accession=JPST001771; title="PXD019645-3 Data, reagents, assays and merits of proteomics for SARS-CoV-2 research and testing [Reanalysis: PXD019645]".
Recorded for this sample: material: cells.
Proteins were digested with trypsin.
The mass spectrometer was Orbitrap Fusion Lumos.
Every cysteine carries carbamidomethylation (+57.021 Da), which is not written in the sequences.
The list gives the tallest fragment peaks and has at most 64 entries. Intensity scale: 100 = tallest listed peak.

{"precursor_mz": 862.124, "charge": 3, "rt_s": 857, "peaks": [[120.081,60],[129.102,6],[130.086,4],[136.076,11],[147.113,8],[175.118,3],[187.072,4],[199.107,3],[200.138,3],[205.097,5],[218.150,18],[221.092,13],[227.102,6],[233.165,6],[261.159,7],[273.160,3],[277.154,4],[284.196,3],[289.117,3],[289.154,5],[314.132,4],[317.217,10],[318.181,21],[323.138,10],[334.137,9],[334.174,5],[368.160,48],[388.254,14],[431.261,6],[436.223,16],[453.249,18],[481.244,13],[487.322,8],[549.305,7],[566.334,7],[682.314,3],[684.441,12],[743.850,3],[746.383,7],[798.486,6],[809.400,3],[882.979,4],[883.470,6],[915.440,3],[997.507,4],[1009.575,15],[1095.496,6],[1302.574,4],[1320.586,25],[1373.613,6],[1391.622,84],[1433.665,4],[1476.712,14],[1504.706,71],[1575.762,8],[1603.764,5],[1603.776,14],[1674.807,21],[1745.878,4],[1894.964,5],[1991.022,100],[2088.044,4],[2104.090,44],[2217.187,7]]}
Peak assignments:
* 120.081 = imm. F
* 129.102 = y_1-H2O
* 130.086 = y_1-NH3
* 136.076 = imm. Y
* 147.113 = y_1
* 199.107 = int. PT
* 200.138 = y_2-H2O
* 205.097 = int. GF
* 218.150 = y_2
* 221.092 = b_2
* 227.102 = int. PE
* 233.165 = int. FL-CO
* 261.159 = int. FL
* 277.154 = int. YI
* 284.196 = int. ALV
* 314.132 = int. PES
* 317.217 = y_3
* 318.181 = int. GFL
* 368.160 = b_3
* 388.254 = y_4
* 431.261 = int. GFLL
* 453.249 = a_4
* 481.244 = b_4
* 487.322 = y_5
* 746.383 = int. PESYIR
* 1991.022 = y_18
* 2104.090 = y_19
* 2217.187 = y_20
Putative IDs:
- YGFLLPESYIRPTCSEALVAVAK	90%
Modified residues: only the fixed ones | Calculated mass: 2583.3407 Da | Intensity explained: 53% | Bonds covered: 9 of 22 | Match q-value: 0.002